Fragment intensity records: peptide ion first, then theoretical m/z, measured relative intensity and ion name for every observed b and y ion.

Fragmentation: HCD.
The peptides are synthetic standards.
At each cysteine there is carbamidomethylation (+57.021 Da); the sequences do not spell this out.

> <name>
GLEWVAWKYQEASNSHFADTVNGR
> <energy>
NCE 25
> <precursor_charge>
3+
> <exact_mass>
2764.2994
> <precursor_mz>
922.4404
1210.569 14 <b21 2+>
1140.543 47 <y20 2+>
1133.578 16 <b9>
1110.511 28 <b19 2+>
1103.523 14 <y10>
1091.009 100 <y19 2+>
1055.490 68 <y18 2+>
1052.997 15 <b18 2+>
1017.479 31 <b17 2+>
1016.491 30 <y9>
962.451 65 <y17 2+>
943.945 23 <b16 2+>
898.403 76 <y16 2+>
879.432 50 <y8>
752.842 14 <y14 2+>
732.363 41 <y7>
688.321 25 <y13 2+>
656.340 32 <b6>
652.803 20 <y12 2+>
631.322 17 <b10 2+>
609.286 14 <y11 2+>
585.303 28 <b5>
552.265 14 <y10 2+>
546.299 36 <y5>
508.749 24 <y9 2+>
486.235 42 <b4>
300.155 18 <b3>
175.119 7 <y1>
171.113 30 <b2>

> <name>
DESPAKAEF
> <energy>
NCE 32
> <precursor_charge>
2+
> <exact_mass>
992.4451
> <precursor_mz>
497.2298
828.373 12 <b8>
749.383 42 <y7>
699.331 6 <b7>
662.351 69 <y6>
565.298 19 <y5>
494.261 21 <y4>
375.195 11 <y7 2+>
332.109 15 <b3>
331.679 46 <y6 2+>
245.077 100 <b2>
166.086 41 <y1>

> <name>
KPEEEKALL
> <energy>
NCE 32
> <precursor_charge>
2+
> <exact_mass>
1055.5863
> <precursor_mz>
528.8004
928.499 94 <y8>
925.499 16 <b8>
831.446 25 <y7>
812.415 100 <b7>
741.378 66 <b6>
702.403 16 <y6>
613.283 70 <b5>
573.361 12 <y5>
484.240 12 <b4>
464.753 77 <y8 2+>
463.253 77 <b8 2+>
444.318 14 <y4>
406.711 44 <b7 2+>
371.193 7 <b6 2+>
355.198 11 <b3>
245.186 60 <y2>
226.155 36 <b2>
132.102 21 <y1>

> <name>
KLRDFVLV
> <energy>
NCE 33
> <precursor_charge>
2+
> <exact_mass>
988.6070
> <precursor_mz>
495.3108
872.535 32 <b7>
861.519 7 <y7>
759.451 100 <b6>
748.435 5 <y6>
660.383 17 <b5>
513.314 9 <b4>
477.307 1 <y4>
436.771 81 <b7 2+>
398.287 4 <b3>
380.229 79 <b6 2+>
330.695 9 <b5 2+>
330.239 1 <y3>
257.161 2 <b4 2+>
242.186 1 <b2>
231.170 62 <y2>
118.086 28 <y1>

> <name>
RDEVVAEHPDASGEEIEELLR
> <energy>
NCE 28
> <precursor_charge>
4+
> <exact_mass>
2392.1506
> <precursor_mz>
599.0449
996.943 2 <b18 2+>
936.453 6 <b8>
932.421 3 <b17 2+>
901.499 3 <y7>
867.900 11 <b16 2+>
811.358 100 <b15 2+>
799.394 4 <b7>
772.456 11 <y6>
746.837 42 <b14 2+>
682.315 17 <b13 2+>
659.372 56 <y5>
653.805 9 <b12 2+>
610.289 5 <b11 2+>
599.315 52 <b5>
575.276 2 <y15 3+>
574.770 2 <b10 2+>
530.330 30 <y4>
500.246 2 <b4>
468.730 1 <b8 2+>
401.287 10 <y3>
386.732 6 <y6 2+>
330.190 2 <y5 2+>
288.203 11 <y2>
175.119 8 <y1>

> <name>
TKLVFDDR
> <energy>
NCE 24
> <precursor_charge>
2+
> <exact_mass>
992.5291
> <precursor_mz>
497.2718
764.394 100 <y6>
704.398 14 <b6>
651.310 45 <y5>
552.241 82 <y4>
446.748 14 <y7 2+>
442.302 33 <b4>
343.234 14 <b3>
290.146 44 <y2>
230.150 34 <b2>
175.119 25 <y1>

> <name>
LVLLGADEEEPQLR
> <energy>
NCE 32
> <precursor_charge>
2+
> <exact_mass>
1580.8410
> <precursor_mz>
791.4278
1468.764 1 <y13>
1369.696 15 <y12>
1256.612 31 <y11>
1143.528 100 <y10>
1086.506 20 <y9>
1015.469 29 <y8>
900.442 21 <y7>
811.456 1 <b8>
771.400 16 <y6>
685.352 1 <y12 2+>
682.413 1 <b7>
642.357 16 <y5>
628.810 4 <y11 2+>
572.267 1 <y10 2+>
567.386 1 <b6>
543.757 1 <y9 2+>
513.314 46 <y4>
508.238 1 <y8 2+>
496.349 1 <b5>
439.328 2 <b4>
416.262 1 <y3>
326.244 52 <b3>
288.203 3 <y2>
213.160 88 <b2>
175.119 7 <y1>

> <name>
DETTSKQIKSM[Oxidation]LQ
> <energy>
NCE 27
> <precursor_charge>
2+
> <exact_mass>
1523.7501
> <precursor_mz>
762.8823
1378.688 9 <b12>
1280.688 5 <y11>
1265.604 7 <b11>
1179.640 12 <y10>
1118.569 10 <b10>
1078.593 37 <y9>
1031.537 36 <b9>
991.560 30 <y8>
903.442 100 <b8>
863.466 53 <y7>
790.358 55 <b7>
735.407 46 <y6>
705.369 62 <y12 2+>
689.848 100 <b12 2+>
662.299 14 <b6>
640.848 100 <y11 2+>
633.306 44 <b11 2+>
622.323 84 <y5>
590.324 47 <y10 2+>
559.788 6 <b10 2+>
539.800 18 <y9 2+>
534.204 13 <b5>
496.284 8 <y8 2+>
494.228 45 <y4>
447.172 11 <b4>
407.196 18 <y3>
346.124 36 <b3>
260.160 68 <y2>
245.077 71 <b2>
147.076 57 <y1>

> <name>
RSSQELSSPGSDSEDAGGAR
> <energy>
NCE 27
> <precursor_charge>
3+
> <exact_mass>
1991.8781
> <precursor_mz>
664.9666
1318.587 1 <b13>
1292.535 3 <y14>
1231.555 2 <b12>
1205.503 3 <y13>
1118.471 29 <y12>
1116.528 1 <b11>
1029.496 3 <b10>
1021.418 13 <y11>
964.397 7 <y10>
877.365 13 <y9>
875.422 64 <b8>
817.350 1 <b16 2+>
788.390 19 <b7>
781.832 1 <b15 2+>
762.338 16 <y8>
701.358 17 <b6>
675.306 10 <y7>
659.797 2 <b13 2+>
646.771 1 <y14 2+>
616.281 1 <b12 2+>
603.255 17 <y13 2+>
588.274 22 <b5>
559.739 100 <y12 2+>
558.768 1 <b11 2+>
546.263 14 <y6>
515.252 1 <b10 2+>
482.702 1 <y10 2+>
459.231 4 <b4>
439.186 1 <y9 2+>
438.215 1 <b8 2+>
431.236 9 <y5>
394.698 5 <b7 2+>
381.672 1 <y8 2+>
360.199 7 <y4>
351.182 6 <b6 2+>
331.172 1 <b3>
303.178 2 <y3>
294.640 3 <b5 2+>
175.119 1 <y1>

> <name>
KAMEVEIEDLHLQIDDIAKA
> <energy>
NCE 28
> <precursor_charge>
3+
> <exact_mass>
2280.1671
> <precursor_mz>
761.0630
1158.571 20 <b10>
1077.043 27 <y19 2+>
1045.487 34 <b9>
1041.525 53 <y18 2+>
1032.520 70 <b18 2+>
997.001 38 <b17 2+>
986.552 38 <y9>
976.005 22 <y17 2+>
940.459 100 <b16 2+>
911.483 18 <y16 2+>
882.945 14 <b15 2+>
873.468 28 <y8>
861.949 20 <y15 2+>
825.432 23 <b14 2+>
801.417 12 <b7>
797.428 20 <y14 2+>
768.890 31 <b13 2+>
745.409 17 <y7>
704.861 30 <b12 2+>
688.333 19 <b6>
676.364 13 <y12 2+>
648.319 62 <b11 2+>
632.325 21 <y6>
618.851 72 <y11 2+>
562.309 22 <y10 2+>
559.291 13 <b5>
517.298 10 <y5>
402.271 18 <y4>
331.180 7 <b3>
289.187 23 <y3>
218.150 63 <y2>
200.139 56 <b2>

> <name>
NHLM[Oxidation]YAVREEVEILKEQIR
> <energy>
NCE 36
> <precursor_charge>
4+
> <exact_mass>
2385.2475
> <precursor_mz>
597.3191
1028.610 4 <y8>
938.020 14 <y15 2+>
899.567 8 <y7>
856.489 6 <y14 2+>
800.893 5 <b13 2+>
786.483 50 <y6>
744.351 45 <b12 2+>
679.830 22 <b11 2+>
673.399 100 <y5>
630.296 23 <b10 2+>
545.304 87 <y4>
512.229 5 <b4>
416.262 22 <y3>
365.193 18 <b3>
337.203 27 <y5 2+>
288.203 7 <y2>
252.109 69 <b2>
175.119 42 <y1>

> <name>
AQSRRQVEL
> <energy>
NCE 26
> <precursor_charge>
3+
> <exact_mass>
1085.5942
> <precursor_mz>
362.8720
508.286 45 <y8 2+>
478.257 100 <b8 2+>
444.257 46 <y7 2+>
443.236 9 <b4>
413.736 27 <b7 2+>
400.741 2 <y6 2+>
364.202 18 <b6 2+>
300.172 2 <b5 2+>
200.103 8 <b2>
132.102 30 <y1>

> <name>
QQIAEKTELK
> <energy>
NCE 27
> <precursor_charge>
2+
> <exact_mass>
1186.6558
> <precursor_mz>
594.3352
1059.604 5 <y9>
1041.557 10 <b9>
931.546 100 <y8>
928.473 19 <b8>
818.462 96 <y7>
747.425 38 <y6>
698.383 1 <b6>
618.382 39 <y5>
570.288 6 <b5>
530.306 11 <y9 2+>
521.282 16 <b9 2+>
490.287 22 <y4>
466.277 23 <y8 2+>
441.246 4 <b4>
409.735 13 <y7 2+>
389.239 6 <y3>
374.216 1 <y6 2+>
370.208 16 <b3>
260.197 78 <y2>
257.124 53 <b2>
147.113 36 <y1>